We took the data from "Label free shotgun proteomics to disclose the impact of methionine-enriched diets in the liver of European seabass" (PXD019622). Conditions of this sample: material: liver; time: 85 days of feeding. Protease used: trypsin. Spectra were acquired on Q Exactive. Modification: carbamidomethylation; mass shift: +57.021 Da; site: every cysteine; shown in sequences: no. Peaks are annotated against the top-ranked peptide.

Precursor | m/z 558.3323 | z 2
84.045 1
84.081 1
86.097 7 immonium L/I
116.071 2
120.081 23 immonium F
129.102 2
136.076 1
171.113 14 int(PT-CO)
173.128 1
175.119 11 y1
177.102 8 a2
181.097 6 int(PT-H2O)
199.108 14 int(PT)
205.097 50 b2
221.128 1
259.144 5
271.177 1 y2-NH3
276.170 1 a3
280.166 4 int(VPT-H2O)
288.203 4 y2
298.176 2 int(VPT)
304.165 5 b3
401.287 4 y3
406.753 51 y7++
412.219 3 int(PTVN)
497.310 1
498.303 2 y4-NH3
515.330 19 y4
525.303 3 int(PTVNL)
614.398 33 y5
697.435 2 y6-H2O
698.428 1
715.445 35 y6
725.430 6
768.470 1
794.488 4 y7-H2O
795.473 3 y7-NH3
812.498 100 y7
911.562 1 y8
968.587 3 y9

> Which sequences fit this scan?
FGVPTVNLLR
Conf.: very high